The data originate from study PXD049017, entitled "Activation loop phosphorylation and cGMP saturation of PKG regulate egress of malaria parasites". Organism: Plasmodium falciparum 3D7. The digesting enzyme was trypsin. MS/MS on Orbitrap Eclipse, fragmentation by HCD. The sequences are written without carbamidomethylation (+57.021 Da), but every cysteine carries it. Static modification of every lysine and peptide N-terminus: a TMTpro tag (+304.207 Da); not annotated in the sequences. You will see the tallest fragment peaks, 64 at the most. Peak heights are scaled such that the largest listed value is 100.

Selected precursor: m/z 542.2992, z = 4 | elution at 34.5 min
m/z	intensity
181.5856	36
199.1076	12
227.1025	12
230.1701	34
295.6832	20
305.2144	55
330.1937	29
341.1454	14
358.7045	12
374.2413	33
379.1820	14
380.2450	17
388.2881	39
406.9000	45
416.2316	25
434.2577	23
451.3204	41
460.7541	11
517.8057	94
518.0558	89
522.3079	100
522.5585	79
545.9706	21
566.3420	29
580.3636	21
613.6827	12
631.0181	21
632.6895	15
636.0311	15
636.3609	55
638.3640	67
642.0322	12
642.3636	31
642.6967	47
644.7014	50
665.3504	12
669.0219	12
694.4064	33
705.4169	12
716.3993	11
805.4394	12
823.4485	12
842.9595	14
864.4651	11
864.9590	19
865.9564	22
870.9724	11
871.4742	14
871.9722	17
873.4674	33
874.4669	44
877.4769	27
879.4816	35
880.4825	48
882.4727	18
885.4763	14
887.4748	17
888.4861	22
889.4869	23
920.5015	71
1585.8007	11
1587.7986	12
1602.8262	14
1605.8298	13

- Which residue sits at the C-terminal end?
  K, lysine.

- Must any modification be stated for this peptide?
  Yes; phosphorylation on S3.

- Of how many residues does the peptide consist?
  The peptide is 10 residues long.

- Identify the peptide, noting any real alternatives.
  1) ERS[Phospho]GKPENEK: very high

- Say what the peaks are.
  451.3204: y1
580.3636: y2
694.4064: y3
823.4485: y4
920.5015: y5
460.7541: y5^2
705.4169: y7^2
434.2577: b1
295.6832: b2^2
379.1820: b3^2
416.2316: b5^3
805.4394: y4-18
330.1937: b3-98^2
716.3993: b4-98
358.7045: b4-98^2
517.8057: precursor-98^4
341.1454: internal PEN
305.2144: cleaved tag
518.0558: precursor-98^4 M+1